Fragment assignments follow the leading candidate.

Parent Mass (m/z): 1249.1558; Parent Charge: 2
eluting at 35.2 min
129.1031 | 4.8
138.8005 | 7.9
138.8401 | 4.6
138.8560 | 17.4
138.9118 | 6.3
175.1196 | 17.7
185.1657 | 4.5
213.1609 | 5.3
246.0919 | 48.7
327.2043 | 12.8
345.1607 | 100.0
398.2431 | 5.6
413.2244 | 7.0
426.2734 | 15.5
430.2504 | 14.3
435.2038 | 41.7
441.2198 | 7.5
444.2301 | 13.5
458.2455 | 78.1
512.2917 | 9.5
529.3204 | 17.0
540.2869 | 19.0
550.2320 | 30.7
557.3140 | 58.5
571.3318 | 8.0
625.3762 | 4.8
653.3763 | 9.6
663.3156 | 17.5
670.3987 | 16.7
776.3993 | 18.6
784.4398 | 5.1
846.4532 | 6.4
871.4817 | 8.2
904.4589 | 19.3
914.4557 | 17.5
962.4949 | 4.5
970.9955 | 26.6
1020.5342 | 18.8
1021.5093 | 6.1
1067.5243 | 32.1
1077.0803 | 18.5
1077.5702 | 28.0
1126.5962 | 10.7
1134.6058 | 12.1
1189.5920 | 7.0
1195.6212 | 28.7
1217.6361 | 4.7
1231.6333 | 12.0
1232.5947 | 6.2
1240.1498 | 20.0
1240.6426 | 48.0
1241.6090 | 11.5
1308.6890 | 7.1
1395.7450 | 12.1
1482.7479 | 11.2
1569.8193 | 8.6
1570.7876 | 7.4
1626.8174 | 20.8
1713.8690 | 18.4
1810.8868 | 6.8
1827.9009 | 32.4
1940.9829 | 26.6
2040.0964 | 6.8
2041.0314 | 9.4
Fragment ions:
| m/z | ion |
|---|---|
| 175.12 | y1 +R |
| 435.20 | y3 +ME |
| 550.23 | y4 +D |
| 663.32 | y5 +I |
| 776.40 | y6 +L |
| 904.46 | y7 +Q |
| 1067.52 | y8 +Y |
| 1195.62 | y9 +K |
| 1395.75 | y11 +SI |
| 1626.82 | y14 +GSS |
| 1713.87 | y15 +S |
| 1827.90 | y16 +N |
| 914.46 | y16++ |
| 1940.98 | y17 +I |
| 971.00 | y17++ |
| 1020.53 | y18++ +V |
| 1077.08 | y19++ +L |
| 1126.60 | y20++ +V |
| 246.09 | b2 +MN |
| 345.16 | b3 +V |
| 458.25 | b4 +L |
| 557.31 | b5 +V |
| 670.40 | b6 +I |
| 784.44 | b7 +N |
| 871.48 | b8 +S |
| 1189.59 | b12 |
| 1810.89 | y16-NH3 |
| 441.22 | b4-NH3 |
| 540.29 | b5-NH3 |
| 653.38 | b6-NH3 |
| 430.25 | a4 |
| 529.32 | a5 |
| 1240.15 | precursor-H2O++ |
| 1240.64 | precursor-NH3++ |
| 185.17 | internal-VL-CO |
| 213.16 | internal-VL |
| 327.20 | internal-NVL |
| 426.27 | internal-NVLV |
Ranking:
1. MNVLVINSGSSSIKYQLIDMER [0.99]
Modified residues: none | Elemental formula: C107H181N29O35S2 | Monoisotopic mass: 2496.2716 Da | Precursor error: +10.2 ppm | Matched intensity: 80% | Residues whose order the peaks leave open: M1-N2, G9-S11, M20-E21

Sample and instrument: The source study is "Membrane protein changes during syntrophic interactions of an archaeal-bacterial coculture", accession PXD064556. Species listed for the study: Nitratidesulfovibrio vulgaris str. Hildenborough and Methanococcus maripaludis S2. Sample details: material: whole cells; medium: CCMA medium, anaerobic, 37 °C; time: stationary phase. Protease: trypsin. Acquisition details: instrument Orbitrap Exploris 480, fragmentation HCD.